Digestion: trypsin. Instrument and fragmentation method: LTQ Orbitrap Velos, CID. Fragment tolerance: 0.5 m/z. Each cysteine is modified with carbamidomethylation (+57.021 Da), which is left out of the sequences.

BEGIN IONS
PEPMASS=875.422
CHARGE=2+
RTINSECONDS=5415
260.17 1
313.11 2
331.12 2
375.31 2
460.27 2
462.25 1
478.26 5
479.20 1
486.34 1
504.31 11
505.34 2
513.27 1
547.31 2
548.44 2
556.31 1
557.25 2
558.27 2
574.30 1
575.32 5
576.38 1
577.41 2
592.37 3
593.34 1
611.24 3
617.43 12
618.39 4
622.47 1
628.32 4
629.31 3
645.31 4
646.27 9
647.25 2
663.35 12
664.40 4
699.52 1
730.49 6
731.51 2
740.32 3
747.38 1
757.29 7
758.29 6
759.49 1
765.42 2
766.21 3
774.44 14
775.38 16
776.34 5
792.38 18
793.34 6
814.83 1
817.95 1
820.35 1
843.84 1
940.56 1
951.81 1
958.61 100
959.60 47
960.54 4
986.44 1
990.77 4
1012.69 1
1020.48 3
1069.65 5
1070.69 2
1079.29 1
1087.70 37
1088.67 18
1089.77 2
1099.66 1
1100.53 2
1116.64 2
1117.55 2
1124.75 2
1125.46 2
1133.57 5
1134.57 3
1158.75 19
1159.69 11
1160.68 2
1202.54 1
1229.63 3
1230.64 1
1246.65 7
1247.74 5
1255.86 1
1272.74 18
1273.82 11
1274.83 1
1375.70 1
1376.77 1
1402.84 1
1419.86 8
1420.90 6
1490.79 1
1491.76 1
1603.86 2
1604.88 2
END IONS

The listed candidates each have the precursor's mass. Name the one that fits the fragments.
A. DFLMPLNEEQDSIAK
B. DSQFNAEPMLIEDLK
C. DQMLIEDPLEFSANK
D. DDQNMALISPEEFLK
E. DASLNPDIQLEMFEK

Chosen: B (DSQFNAEPMLIEDLK). b and y ions matched: 8 for A, 23 for B, 7 for C, 5 for D and 4 for E.

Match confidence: confident
Identified fragments: 313.11 = b3-18; 331.12 = b3; 375.31 = y3; 478.26 = b4; 479.20 = b4 M+1; 504.31 = y4; 505.34 = y4 M+1; 575.32 = b5-17; 576.38 = b5-17 M+1; 592.37 = b5; 593.34 = b5 M+1; 617.43 = y5; 618.39 = y5 M+1; 645.31 = b6-18; 646.27 = b6-17; 647.25 = b6-17 M+1; 663.35 = b6; 664.40 = b6 M+1; 730.49 = y6; 731.51 = y6 M+1; 765.42 = y13-18(2+); 774.44 = y13(2+) or b7-18; 775.38 = b7-17; 776.34 = b7-17 M+1; 792.38 = b7; 793.34 = b7 M+1; 958.61 = y8; 959.60 = y8 M+1; 1020.48 = b9; 1069.65 = y9-18; 1087.70 = y9; 1088.67 = y9 M+1; 1116.64 = b10-17; 1117.55 = b10-17 M+1; 1133.57 = b10; 1134.57 = b10 M+1; 1158.75 = y10; 1159.69 = y10 M+1; 1229.63 = b11-17; 1230.64 = b11-17 M+1; 1246.65 = b11; 1247.74 = b11 M+1; 1272.74 = y11; 1273.82 = y11 M+1; 1419.86 = y12; 1420.90 = y12 M+1